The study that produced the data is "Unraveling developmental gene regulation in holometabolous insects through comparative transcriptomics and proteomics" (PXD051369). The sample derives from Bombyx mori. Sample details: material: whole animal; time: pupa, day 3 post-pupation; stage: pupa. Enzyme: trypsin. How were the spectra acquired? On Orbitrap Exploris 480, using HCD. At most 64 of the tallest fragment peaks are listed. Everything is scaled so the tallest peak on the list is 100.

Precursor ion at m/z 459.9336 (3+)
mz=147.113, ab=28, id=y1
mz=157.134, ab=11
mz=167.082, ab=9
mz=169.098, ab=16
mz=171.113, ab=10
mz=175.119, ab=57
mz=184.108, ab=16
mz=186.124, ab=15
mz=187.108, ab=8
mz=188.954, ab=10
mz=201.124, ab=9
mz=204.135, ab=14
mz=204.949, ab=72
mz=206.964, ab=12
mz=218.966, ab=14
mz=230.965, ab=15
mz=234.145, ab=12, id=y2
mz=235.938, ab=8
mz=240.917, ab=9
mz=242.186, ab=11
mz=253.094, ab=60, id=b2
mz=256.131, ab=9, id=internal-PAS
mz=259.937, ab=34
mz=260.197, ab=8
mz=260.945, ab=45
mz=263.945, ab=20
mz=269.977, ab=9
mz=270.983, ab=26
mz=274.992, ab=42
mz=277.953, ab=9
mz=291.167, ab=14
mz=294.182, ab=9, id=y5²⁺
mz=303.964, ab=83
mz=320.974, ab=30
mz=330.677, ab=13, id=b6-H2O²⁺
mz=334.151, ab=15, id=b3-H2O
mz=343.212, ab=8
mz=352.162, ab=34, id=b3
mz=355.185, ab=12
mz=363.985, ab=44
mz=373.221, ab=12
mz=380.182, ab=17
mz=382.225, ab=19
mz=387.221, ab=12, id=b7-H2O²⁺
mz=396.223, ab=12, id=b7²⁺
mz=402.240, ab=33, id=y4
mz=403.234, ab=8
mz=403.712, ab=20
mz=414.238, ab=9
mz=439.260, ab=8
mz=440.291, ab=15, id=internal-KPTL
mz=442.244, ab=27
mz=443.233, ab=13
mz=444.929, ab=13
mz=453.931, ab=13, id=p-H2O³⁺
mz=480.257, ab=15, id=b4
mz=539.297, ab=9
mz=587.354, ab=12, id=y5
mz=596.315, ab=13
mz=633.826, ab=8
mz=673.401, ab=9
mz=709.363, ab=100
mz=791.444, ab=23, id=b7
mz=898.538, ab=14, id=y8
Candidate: HDVKPTLK[+57.0215]PASK (confidence 75%); else HDVKPTLKPASK[+57.0215] (confidence 15%)
Measured neutral mass: 1376.779 Da